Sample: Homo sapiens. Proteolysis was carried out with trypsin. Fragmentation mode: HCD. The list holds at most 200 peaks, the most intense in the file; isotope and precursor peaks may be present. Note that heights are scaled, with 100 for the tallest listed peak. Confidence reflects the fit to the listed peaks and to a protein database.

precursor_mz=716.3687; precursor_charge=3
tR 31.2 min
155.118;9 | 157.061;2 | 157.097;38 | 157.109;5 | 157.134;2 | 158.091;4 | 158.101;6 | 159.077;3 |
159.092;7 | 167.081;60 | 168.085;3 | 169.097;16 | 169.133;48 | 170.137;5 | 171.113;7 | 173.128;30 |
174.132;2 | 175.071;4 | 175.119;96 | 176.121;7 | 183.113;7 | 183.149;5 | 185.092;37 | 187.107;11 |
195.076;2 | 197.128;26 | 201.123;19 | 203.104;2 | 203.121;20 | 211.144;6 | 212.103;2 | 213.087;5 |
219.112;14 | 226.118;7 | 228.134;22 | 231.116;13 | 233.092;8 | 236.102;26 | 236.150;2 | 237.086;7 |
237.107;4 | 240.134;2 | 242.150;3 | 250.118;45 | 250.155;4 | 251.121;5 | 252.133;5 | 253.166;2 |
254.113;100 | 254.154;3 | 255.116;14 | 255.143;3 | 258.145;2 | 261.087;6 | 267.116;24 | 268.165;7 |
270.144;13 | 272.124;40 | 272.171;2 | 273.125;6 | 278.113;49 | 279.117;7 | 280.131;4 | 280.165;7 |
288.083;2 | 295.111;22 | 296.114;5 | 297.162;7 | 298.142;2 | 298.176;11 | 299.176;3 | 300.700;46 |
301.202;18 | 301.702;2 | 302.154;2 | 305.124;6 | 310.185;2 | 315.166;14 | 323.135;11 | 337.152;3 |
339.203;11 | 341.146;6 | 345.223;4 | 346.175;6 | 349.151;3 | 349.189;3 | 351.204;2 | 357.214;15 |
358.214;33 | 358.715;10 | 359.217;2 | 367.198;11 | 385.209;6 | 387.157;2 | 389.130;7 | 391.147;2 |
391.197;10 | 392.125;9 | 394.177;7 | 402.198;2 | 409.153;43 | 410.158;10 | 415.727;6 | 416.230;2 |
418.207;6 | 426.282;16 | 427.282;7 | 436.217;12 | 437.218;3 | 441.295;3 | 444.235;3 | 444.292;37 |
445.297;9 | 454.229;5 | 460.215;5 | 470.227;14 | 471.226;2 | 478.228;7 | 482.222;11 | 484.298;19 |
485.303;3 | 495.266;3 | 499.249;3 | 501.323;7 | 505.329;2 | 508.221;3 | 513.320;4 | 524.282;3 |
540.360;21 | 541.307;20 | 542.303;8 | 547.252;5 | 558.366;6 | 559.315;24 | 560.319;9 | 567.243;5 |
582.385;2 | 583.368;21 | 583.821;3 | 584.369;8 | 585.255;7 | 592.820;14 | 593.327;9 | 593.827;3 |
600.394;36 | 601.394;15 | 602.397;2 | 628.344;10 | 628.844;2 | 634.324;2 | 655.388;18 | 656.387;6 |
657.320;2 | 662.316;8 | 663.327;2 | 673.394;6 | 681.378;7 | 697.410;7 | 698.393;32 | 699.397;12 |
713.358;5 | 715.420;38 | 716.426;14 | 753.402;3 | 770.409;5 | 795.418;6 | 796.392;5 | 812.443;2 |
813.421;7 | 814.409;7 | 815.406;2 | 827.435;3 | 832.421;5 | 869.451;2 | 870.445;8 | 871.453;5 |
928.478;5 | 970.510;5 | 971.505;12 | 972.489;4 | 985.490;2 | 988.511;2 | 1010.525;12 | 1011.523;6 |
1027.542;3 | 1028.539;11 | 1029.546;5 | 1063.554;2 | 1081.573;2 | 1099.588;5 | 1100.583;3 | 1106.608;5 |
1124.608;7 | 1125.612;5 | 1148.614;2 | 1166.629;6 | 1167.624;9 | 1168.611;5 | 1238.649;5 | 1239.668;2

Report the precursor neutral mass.
With 1.00728 as the proton mass, (m/z − 1.00728) × 3 = 2146.084 Da.

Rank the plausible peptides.
PSSINYMVAPVTGN[Deamidated]DVGIRR
Probability: 99%

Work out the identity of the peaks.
{"157.061": "internal-SS-H2O", "157.097": "a2", "157.109": "y1-H2O", "158.091": "y1-NH3", "159.077": "internal-TG", "167.081": "b2-H2O", "168.085": "b2-H2O isotope", "169.097": "internal-AP", "169.133": "internal-PV-CO", "170.137": "internal-PV-CO isotope", "171.113": "internal-VA", "173.128": "internal-SI-CO", "174.132": "internal-SI-CO isotope", "175.071": "internal-SS", "175.119": "y1", "176.121": "y1 isotope", "183.113": "internal-SI-H2O", "185.092": "b2", "197.128": "internal-PV", "201.123": "internal-SI", "203.121": "internal-MV-CO", "228.134": "internal-IN", "231.116": "internal-MV", "240.134": "internal-VTG-H2O", "250.118": "internal-NY-CO", "251.121": "internal-NY-CO isotope", "254.113": "b3-H2O", "255.116": "b3-H2O isotope", "258.145": "internal-VTG", "267.116": "internal-YM-CO", "268.165": "internal-VAP", "272.124": "b3", "273.125": "b3 isotope", "278.113": "internal-NY", "279.117": "internal-NY isotope", "280.165": "internal-PVT-H2O", "288.083": "internal-GN[Deamidated]D", "295.111": "internal-YM", "296.114": "internal-YM isotope", "298.176": "internal-PVT", "299.176": "internal-PVT isotope", "300.700": "y5²⁺", "301.202": "y5²⁺ isotope", "301.702": "y5²⁺ 2nd isotope", "302.154": "internal-MVA", "315.166": "internal-SIN", "357.214": "a4", "358.214": "y6²⁺", "358.715": "y6²⁺ isotope", "359.217": "y6²⁺ 2nd isotope", "367.198": "b4-H2O", "385.209": "b4", "389.130": "internal-TGN[Deamidated]D", "391.197": "internal-INY", "394.177": "internal-YMV", "402.198": "internal-SSIN", "409.153": "internal-NYM", "410.158": "internal-NYM isotope", "415.727": "y7²⁺", "416.230": "y7²⁺ isotope", "426.282": "internal-VGIR", "427.282": "internal-VGIR isotope", "444.235": "y8²⁺", "470.227": "internal-PVTGN[Deamidated]", "471.226": "internal-PVTGN[Deamidated] isotope", "478.228": "internal-SINY", "482.222": "b5-NH3", "484.298": "y4-NH3", "485.303": "y4-NH3 isotope", "499.249": "b5", "501.323": "y4", "508.221": "internal-NYMV", "583.368": "y5-NH3", "583.821": "y11-H2O²⁺", "584.369": "y5-NH3 isotope", "585.255": "internal-PVTGN[Deamidated]D", "592.820": "y11²⁺", "593.327": "y11²⁺ isotope", "593.827": "y11²⁺ 2nd isotope", "600.394": "y5", "601.394": "y5 isotope", "602.397": "y5 2nd isotope", "628.344": "y12²⁺", "628.844": "y12²⁺ isotope", "634.324": "a6", "662.316": "b6", "697.410": "y6-H2O", "698.393": "y6-NH3", "699.397": "y6-NH3 isotope", "812.443": "y7-H2O", "813.421": "y7-NH3", "869.451": "y8-H2O", "870.445": "y8-NH3", "871.453": "y8-NH3 isotope", "970.510": "y9-H2O", "988.511": "y9", "1166.629": "y11-H2O", "1238.649": "y12-NH3"}